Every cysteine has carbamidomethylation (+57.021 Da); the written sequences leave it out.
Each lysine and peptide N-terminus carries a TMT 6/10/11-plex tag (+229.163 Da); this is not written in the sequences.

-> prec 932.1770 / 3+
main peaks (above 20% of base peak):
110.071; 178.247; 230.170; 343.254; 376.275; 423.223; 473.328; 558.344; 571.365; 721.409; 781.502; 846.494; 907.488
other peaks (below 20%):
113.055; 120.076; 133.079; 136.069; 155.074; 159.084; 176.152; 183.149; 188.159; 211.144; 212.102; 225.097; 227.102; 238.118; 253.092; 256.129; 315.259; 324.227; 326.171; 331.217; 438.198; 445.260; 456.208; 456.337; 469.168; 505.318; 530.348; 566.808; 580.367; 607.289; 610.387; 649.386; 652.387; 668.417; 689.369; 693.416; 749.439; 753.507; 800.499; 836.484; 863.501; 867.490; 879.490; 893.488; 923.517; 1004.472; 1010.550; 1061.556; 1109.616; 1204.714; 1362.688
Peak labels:
m/z 376.28: y1 +K
m/z 473.33: y2 +P
m/z 610.39: y3 +H
m/z 836.48: y5 +PE
m/z 923.52: y6 +S
m/z 1010.55: y7 +S
m/z 1109.62: y8 +V
m/z 867.49: y14^2
m/z 331.22: b1 +T
m/z 445.26: b2 +N
m/z 558.34: b3 +L
m/z 721.41: b4 +Y
m/z 907.49: b5 +W
m/z 1061.56: b7 +PG
m/z 1362.69: b10 +TAE
m/z 530.35: a3
m/z 693.42: a4
m/z 879.49: a5
m/z 183.15: internal PL-28
m/z 211.14: internal PL
m/z 227.10: internal EP
m/z 238.12: internal PGT-18
m/z 256.13: internal PGT
m/z 324.23: internal PLL
m/z 456.21: internal PGTAE
m/z 110.07: H immonium
m/z 230.17: cleaved tag
Best hit: TNLYWPGTAEPLLVSSPEHPK [0.99]
Mods: only the fixed ones; Monoisotopic mass: 2793.5107 Da; Share of listed intensity explained: 59%; Cleavages seen: 14 of 20; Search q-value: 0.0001; Source protein: N-sulphoglucosamine sulphohydrolase (SGSH, P51688); Position in protein: 283-303; Organism: Homo sapiens; Neutral mass: 2793.509 Da; Order not shown by the fragments: P6-G7, T8-E10, P11-L13, P17-E18

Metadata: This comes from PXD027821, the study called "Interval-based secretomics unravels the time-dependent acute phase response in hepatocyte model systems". Sampled organism(s): Homo sapiens. Conditions of this sample: material: secretome (cell culture supernatant). The protease here was trypsin. The experiment used Q Exactive as its mass spectrometer.